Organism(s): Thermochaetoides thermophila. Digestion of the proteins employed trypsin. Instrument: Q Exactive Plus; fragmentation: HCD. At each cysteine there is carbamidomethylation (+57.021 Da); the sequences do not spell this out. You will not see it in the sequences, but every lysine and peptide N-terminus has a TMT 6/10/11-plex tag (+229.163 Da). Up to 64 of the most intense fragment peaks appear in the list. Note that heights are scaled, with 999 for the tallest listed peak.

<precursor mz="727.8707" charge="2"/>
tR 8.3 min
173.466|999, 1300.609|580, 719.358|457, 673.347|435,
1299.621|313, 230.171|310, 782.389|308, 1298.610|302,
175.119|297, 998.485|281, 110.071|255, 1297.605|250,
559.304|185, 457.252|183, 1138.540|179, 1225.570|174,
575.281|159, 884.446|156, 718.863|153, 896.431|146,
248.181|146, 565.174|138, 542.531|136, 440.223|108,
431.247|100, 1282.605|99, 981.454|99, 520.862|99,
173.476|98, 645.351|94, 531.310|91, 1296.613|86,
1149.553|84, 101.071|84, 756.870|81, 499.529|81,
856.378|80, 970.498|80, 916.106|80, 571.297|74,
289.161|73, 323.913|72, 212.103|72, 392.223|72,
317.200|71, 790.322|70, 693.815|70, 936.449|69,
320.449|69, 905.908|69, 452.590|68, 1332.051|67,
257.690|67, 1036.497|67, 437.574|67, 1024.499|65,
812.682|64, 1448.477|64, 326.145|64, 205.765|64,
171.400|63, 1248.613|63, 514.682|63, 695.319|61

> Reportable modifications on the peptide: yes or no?
No modification to report.

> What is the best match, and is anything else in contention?
SNQNPNNPANR
Estimated confidence: firm

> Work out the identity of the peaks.
101.07 immonium Q, 175.12 y1, 230.17 intact tag, 289.16 y2, 317.20 b1, 326.15 internal NPN, 431.25 b2, 440.22 y4-NH3, 457.25 y4, 531.31 a3, 559.30 b3, 571.30 y5, 645.35 a4, 673.35 b4, 718.86 parent-H2O 2+, 719.36 parent-NH3 2+, 782.39 y7, 884.45 b6, 896.43 y8, 981.45 b7-NH3, 998.49 b7, 1024.50 y9, 1138.54 y10, 1149.55 b9-NH3

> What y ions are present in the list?
y1, y2, y4, y5, y7, y8, y9 and y10.

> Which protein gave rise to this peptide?
Putative RNA binding protein (CTHT_0014730, G0S1T3, Chaetomium thermophilum), residues 492 to 502.

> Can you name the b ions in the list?
b1, b2, b3, b4, b6 and b7.